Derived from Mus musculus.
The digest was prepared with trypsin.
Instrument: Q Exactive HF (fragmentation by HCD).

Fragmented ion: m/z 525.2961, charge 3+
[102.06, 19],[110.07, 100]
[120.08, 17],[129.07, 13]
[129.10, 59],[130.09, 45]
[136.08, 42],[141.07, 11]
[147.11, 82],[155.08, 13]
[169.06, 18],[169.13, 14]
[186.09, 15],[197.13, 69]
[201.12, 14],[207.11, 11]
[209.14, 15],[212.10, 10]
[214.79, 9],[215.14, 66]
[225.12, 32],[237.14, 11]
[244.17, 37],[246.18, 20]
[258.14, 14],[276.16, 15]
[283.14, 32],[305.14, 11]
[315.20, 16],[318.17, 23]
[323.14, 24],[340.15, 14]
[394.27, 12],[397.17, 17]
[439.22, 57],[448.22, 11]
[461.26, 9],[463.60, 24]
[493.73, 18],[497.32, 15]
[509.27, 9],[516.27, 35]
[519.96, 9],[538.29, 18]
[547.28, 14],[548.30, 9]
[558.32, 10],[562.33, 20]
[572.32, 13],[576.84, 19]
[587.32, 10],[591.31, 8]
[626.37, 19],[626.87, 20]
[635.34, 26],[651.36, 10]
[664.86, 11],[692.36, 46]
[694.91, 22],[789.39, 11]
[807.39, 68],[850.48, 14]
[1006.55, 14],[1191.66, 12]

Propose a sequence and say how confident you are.
#1 GQHVWQRLSVHVK | near certain

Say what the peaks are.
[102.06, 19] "unassigned",[110.07, 100] "imm(H)"
[120.08, 17] "unassigned",[129.07, 13] "unassigned"
[129.10, 59] "y1-H2O",[130.09, 45] "y1-NH3"
[136.08, 42] "unassigned",[141.07, 11] "unassigned"
[147.11, 82] "y1",[155.08, 13] "unassigned"
[169.06, 18] "b2-NH3",[169.13, 14] "unassigned"
[186.09, 15] "b2",[197.13, 69] "unassigned"
[201.12, 14] "unassigned",[207.11, 11] "unassigned"
[209.14, 15] "unassigned",[212.10, 10] "unassigned"
[214.79, 9] "unassigned",[215.14, 66] "unassigned"
[225.12, 32] "unassigned",[237.14, 11] "unassigned"
[244.17, 37] "unassigned",[246.18, 20] "y2"
[258.14, 14] "unassigned",[276.16, 15] "unassigned"
[283.14, 32] "unassigned",[305.14, 11] "b3-H2O"
[315.20, 16] "unassigned",[318.17, 23] "unassigned"
[323.14, 24] "unassigned",[340.15, 14] "unassigned"
[394.27, 12] "unassigned",[397.17, 17] "unassigned"
[439.22, 57] "unassigned",[448.22, 11] "unassigned"
[461.26, 9] "unassigned",[463.60, 24] "y11^3"
[493.73, 18] "unassigned",[497.32, 15] "unassigned"
[509.27, 9] "unassigned",[516.27, 35] "unassigned"
[519.96, 9] "unassigned",[538.29, 18] "unassigned"
[547.28, 14] "unassigned",[548.30, 9] "unassigned"
[558.32, 10] "unassigned",[562.33, 20] "unassigned"
[572.32, 13] "unassigned",[576.84, 19] "y9^2"
[587.32, 10] "b10-H2O^2",[591.31, 8] "unassigned"
[626.37, 19] "y10^2",[626.87, 20] "y10^2 iso1"
[635.34, 26] "unassigned",[651.36, 10] "unassigned"
[664.86, 11] "b11^2",[692.36, 46] "unassigned"
[694.91, 22] "y11^2",[789.39, 11] "unassigned"
[807.39, 68] "unassigned",[850.48, 14] "unassigned"
[1006.55, 14] "unassigned",[1191.66, 12] "b10"